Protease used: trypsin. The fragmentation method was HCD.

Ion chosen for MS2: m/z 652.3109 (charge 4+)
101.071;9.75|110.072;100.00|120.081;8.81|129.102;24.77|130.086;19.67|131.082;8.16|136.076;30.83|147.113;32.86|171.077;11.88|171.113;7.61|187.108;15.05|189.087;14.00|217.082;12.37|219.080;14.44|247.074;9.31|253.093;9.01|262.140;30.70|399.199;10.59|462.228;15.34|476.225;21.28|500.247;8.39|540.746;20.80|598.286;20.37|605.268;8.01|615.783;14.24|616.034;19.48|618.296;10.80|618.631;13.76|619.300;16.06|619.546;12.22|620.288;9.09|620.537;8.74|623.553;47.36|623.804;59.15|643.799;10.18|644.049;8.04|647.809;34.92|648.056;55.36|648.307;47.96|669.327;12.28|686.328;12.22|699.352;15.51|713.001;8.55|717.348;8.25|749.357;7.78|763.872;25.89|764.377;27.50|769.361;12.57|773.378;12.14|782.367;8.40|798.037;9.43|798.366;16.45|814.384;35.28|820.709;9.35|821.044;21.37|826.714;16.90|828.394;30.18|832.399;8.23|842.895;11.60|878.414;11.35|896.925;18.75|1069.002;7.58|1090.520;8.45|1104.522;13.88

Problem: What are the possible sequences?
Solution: DVREWQHEEFYRYVAQAHDK
Estimated confidence: near certain, 99%

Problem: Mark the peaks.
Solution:
110.072,Imm-H
623.804,y19^4 13C
648.056,precursor-NH3^4
648.307,precursor-NH3^4 13C
623.553,y19^4
814.384,b6
647.809,precursor-H2O^4
147.113,y1
136.076,Imm-Y
262.140,y2
828.394,y13^2
764.377,y12^2 13C
763.872,y12^2
129.102,y1-H2O
821.044,b19^3 13C
476.225,b7^2
540.746,b8^2
130.086,y1-NH3
896.925,y14^2
699.352,y11^2
187.108,a2
1104.522,b17^2
669.327,y6
686.328,b5
399.199,y3
101.071,Imm-Q
820.709,b19^3
253.093,internal-HD
120.081,Imm-F
713.001,b16^3
782.367,b18^3
500.247,b4
605.268,b9^2
171.113,internal-VA
1069.002,b16^2